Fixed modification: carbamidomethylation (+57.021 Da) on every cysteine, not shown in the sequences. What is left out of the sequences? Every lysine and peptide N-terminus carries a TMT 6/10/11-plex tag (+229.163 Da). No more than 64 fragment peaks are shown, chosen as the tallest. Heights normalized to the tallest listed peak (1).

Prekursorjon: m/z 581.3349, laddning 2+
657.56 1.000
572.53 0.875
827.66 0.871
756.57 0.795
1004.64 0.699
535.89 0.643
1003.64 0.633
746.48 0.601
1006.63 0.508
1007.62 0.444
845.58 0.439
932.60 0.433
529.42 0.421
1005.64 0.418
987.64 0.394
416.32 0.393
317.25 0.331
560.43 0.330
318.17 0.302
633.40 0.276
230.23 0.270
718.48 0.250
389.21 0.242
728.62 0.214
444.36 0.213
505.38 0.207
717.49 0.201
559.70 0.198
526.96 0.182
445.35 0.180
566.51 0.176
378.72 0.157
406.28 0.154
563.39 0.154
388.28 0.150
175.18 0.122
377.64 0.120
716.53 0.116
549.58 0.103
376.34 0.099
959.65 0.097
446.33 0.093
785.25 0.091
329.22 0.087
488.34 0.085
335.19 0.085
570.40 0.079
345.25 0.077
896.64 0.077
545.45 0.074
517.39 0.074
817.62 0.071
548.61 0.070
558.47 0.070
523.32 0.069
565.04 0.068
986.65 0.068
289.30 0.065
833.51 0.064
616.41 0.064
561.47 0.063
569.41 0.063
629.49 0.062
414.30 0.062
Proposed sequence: SVLQVACR [0.99]
PTMs: only the fixed ones
Theoretical neutral mass: 1160.6539 Da
Precursor error: +1.2 ppm
Bond coverage: 7 of 7
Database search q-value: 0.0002
Protein match: Serine/threonine-protein kinase VRK3 (VRK3, Q8IV63)
Organism: Homo sapiens
Observed mass: 1160.655 Da
Order not shown by the fragments: none
Assigned peaks:
657.56 1.000 (b4)
572.53 0.875 (parent-H2O(2+))
827.66 0.871 (b6)
756.57 0.795 (b5)
1004.64 0.699 (?)
535.89 0.643 (?)
1003.64 0.633 (?)
746.48 0.601 (y6)
1006.63 0.508 (?)
1007.62 0.444 (?)
845.58 0.439 (y7)
932.60 0.433 (?)
529.42 0.421 (b3)
1005.64 0.418 (?)
987.64 0.394 (b7)
416.32 0.393 (b2)
317.25 0.331 (?)
560.43 0.330 (?)
318.17 0.302 (?)
633.40 0.276 (y5)
230.23 0.270 (?)
718.48 0.250 (?)
389.21 0.242 (y3-NH3)
728.62 0.214 (?)
444.36 0.213 (?)
505.38 0.207 (y4)
717.49 0.201 (?)
559.70 0.198 (?)
526.96 0.182 (?)
445.35 0.180 (?)
566.51 0.176 (?)
378.72 0.157 (?)
406.28 0.154 (y3)
563.39 0.154 (?)
388.28 0.150 (y3-H2O or a2)
175.18 0.122 (y1)
377.64 0.120 (?)
716.53 0.116 (?)
549.58 0.103 (?)
376.34 0.099 (?)
959.65 0.097 (a7)
446.33 0.093 (?)
785.25 0.091 (?)
329.22 0.087 (?)
488.34 0.085 (y4-NH3)
335.19 0.085 (y2)
570.40 0.079 (?)
345.25 0.077 (?)
896.64 0.077 (?)
545.45 0.074 (?)
517.39 0.074 (?)
817.62 0.071 (?)
548.61 0.070 (?)
558.47 0.070 (?)
523.32 0.069 (?)
565.04 0.068 (?)
986.65 0.068 (?)
289.30 0.065 (a1)
833.51 0.064 (?)
616.41 0.064 (y5-NH3)
561.47 0.063 (?)
569.41 0.063 (?)
629.49 0.062 (a4)
414.30 0.062 (?)

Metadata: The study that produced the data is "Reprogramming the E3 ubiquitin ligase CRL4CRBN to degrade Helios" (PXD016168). Source species: Homo sapiens. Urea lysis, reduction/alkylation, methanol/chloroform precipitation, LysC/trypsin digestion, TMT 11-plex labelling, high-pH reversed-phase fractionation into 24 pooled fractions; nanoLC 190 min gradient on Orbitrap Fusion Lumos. Recorded for this sample: run type: fraction series; strain: Jurkat; material: cells; health: T-cell acute lymphoblastic leukemia cell line; time: 4 hours; tmt channels: vehicle (DMSO) x3, ALV1 1 µM, ALV2 1 µM; fraction: 20. Protease for the digest: trypsin. Instrument: Orbitrap Fusion Lumos; fragmentation: CID. Fragment tolerance: 0.5 m/z.